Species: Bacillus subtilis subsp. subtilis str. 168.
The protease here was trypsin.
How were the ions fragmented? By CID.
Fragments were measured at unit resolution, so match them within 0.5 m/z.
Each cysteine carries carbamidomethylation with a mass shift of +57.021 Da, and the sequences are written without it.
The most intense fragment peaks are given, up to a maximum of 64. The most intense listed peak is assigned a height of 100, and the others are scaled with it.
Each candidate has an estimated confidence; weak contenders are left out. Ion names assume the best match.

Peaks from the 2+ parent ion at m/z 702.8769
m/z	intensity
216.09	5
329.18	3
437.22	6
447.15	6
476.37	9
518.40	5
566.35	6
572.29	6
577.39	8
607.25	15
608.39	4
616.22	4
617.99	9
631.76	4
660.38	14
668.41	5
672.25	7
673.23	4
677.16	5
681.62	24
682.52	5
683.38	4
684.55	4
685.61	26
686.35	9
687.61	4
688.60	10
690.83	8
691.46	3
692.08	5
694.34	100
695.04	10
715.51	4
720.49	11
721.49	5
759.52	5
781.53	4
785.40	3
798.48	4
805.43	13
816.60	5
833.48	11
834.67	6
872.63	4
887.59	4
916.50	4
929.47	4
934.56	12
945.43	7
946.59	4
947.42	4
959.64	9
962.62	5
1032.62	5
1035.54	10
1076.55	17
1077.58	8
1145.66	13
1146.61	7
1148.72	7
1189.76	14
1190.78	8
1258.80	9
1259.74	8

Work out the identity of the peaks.
  216.09 b2
  329.18 b3
  476.37 y4
  572.29 b5
  607.25 y5
  608.39 y5 iso1
  668.41 b6-17
  685.61 b6
  694.34 p-18^2
  720.49 y6
  721.49 y6 iso1
  781.53 b7-17
  798.48 b7
  816.60 y7-17
  833.48 y7
  834.67 y7 iso1
  929.47 b8
  962.62 y8
  1076.55 y9
  1077.58 y9 iso1
  1145.66 b10
  1146.61 b10 iso1
  1189.76 y10
  1190.78 y10 iso1
  1258.80 b11
  1259.74 b11 iso1

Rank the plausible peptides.
SQINELLMDTIK
Chance of being right: 0.99
Alternatives: n/a

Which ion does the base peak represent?
mz=694.34; ion=p-18^2; description=the whole peptide after loss of water

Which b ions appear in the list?
b2, b3, b5, b6, b7, b8, b10 and b11.

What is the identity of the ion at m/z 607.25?
You are looking at y5 at m/z 607.25, which corresponds to the last 5 residues (MDTIK), charge 1+.

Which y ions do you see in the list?
y4, y5, y6, y7, y8, y9 and y10.